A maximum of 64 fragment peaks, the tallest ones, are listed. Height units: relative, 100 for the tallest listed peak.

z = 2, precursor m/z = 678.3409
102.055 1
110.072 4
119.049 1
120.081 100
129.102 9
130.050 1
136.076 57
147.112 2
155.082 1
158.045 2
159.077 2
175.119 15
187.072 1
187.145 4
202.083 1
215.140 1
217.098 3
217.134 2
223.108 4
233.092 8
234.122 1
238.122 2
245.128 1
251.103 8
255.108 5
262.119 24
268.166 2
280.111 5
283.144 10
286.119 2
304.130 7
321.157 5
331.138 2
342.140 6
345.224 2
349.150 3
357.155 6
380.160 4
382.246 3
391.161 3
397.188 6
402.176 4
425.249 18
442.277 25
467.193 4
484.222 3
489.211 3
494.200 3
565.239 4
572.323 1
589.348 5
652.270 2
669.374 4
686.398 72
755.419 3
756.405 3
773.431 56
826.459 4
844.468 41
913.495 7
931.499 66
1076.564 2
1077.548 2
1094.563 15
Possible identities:
1. GGFYSASPFPGLR (99%)
Mods: none | Elemental formula: C64H90N16O17 | Monoisotopic mass: 1354.6670 Da | Error: +0.2 ppm
Annotation: 175.12 = y_1, 345.22 = y_3, 442.28 = y_4, 589.35 = y_5, 686.40 = y_6, 773.43 = y_7, 844.47 = y_8, 931.50 = y_9, 1094.56 = y_10, 262.12 = b_3, 425.25 = y_4-17, 572.32 = y_5-17, 669.37 = y_6-17, 755.42 = y_7-18, 756.41 = y_7-17, 826.46 = y_8-18, 913.50 = y_9-18, 494.20 = b_5-18, 565.24 = b_6-18, 652.27 = b_7-18, 234.12 = a_3, 155.08 = internal PG, 159.08 = internal SA, 217.13 = internal PF-28, 223.11 = internal YS-28, 233.09 = internal YS-18, 245.13 = internal PF, 251.10 = internal YS, 268.17 = internal PGL, 120.08 = imm F, 136.08 = imm Y

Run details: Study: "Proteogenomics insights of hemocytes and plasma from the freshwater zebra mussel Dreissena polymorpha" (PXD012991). The sample material stems from Dreissena polymorpha. Cleavage enzyme: trypsin. The spectra were recorded on Q Exactive.